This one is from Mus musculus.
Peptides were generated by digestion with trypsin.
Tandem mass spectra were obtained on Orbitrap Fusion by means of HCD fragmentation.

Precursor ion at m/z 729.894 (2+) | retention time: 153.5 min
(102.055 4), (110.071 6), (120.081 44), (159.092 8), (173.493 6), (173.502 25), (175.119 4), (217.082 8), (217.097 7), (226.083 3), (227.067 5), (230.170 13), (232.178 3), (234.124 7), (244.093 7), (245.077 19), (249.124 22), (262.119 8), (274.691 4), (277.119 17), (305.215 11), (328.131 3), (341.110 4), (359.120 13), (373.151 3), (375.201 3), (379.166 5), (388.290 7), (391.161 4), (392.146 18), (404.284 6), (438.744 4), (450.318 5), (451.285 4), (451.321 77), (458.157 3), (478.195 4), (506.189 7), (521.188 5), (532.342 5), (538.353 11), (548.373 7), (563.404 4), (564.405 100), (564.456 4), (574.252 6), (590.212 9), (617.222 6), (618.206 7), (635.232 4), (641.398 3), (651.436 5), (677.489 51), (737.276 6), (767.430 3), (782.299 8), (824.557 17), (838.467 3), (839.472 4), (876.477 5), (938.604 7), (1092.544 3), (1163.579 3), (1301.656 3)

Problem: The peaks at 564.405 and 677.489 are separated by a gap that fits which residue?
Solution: The residue mass of leucine or isoleucine (L/I) is 113.084, which matches the gap of 113.084.

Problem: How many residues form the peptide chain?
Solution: Residues: 9.

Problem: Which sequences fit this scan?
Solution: FEDENFILK(tmtpro)
P(correct): 0.99

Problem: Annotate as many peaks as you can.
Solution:
y1 +K(tmtpro)	451.321
y2 +L	564.405
y3 +I	677.489
y4 +F	824.557
y5 +N	938.604
b2 +FE	277.119
b3 +D	392.146
b4 +E	521.188
b5 +N	635.232
b6 +F	782.299
b5-H2O	617.222
b5-NH3	618.206
a2	249.124
internal-ED-CO	217.082
internal-EN-H2O	226.083
internal-ED-H2O	227.067
internal-NF-CO	234.124
internal-EN	244.093
internal-ED	245.077
internal-NF	262.119
internal-DEN-H2O	341.110
internal-DEN	359.120
internal-ENF-H2O	373.151
internal-NFI	375.201
internal-ENF	391.161
internal-DENF	506.189
immonium E	102.055
immonium F	120.081
intact tag	305.215

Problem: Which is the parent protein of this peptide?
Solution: Peptidyl-prolyl cis-trans isomerase A (Ppia, P17742), residues 83 to 91.

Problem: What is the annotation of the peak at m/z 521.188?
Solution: What appears at m/z 521.188 is b4, namely the first 4 residues (FEDE), charge 1+.